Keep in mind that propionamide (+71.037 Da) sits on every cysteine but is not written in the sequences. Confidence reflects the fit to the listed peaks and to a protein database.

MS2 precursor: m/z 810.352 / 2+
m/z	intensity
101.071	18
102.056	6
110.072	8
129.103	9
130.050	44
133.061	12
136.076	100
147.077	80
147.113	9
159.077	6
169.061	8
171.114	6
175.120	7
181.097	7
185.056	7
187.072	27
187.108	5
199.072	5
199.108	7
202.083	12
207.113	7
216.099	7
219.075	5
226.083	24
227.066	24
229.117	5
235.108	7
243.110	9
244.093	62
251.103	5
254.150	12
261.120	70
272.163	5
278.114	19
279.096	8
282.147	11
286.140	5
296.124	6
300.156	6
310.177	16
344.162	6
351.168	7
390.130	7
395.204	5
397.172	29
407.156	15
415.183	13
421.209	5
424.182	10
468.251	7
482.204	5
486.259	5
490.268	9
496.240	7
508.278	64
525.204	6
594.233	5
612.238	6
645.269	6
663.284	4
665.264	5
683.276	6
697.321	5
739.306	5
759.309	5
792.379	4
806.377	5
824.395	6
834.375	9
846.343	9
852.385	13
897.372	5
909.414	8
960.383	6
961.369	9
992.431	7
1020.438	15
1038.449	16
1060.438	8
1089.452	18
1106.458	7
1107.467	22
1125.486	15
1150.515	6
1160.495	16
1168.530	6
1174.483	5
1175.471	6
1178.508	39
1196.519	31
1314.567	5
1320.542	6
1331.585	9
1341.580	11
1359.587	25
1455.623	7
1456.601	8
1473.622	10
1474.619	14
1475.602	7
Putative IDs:
1. EGLDVNSHGESAYNQ, probability 99%
PTMs: none | Formula: C66H98N20O28 | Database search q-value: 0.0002 | Measured neutral mass: 1618.689 Da | Residues the ladder does not order: E1-G2, N6-H8
What each peak is: 101.071 [imm Q], 102.056 [a1], 110.072 [imm H], 130.050 [y1-NH3], 136.076 [imm Y], 147.077 [y1], 159.077 [a2], 169.061 [b2-H2O], 171.114 [int GL], 187.072 [b2], 202.083 [int NS], 207.113 [int AY-CO], 229.117 [int LD], 235.108 [int AY], 243.110 [y2-H2O], 244.093 [y2-NH3], 261.120 [y2], 272.163 [a3], 278.114 [int YN], 282.147 [b3-H2O], 286.140 [int GLD], 300.156 [b3], 397.172 [b4-H2O], 407.156 [y3-NH3], 415.183 [b4], 424.182 [y3], 496.240 [b5-H2O], 697.321 [b7-H2O], 824.395 [a8], 834.375 [b8-H2O], 852.385 [b8], 909.414 [b9], 1020.438 [b10-H2O], 1038.449 [b10], 1106.458 [y10], 1107.467 [b11-H2O], 1125.486 [b11], 1168.530 [a12], 1178.508 [b12-H2O], 1196.519 [b12], 1320.542 [y12], 1331.585 [a13], 1341.580 [b13-H2O], 1359.587 [b13], 1455.623 [b14-H2O], 1456.601 [b14-NH3], 1473.622 [b14], 1474.619 [b14 M+1]

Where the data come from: Protease used: trypsin. For these measurements the instrument was Q Exactive.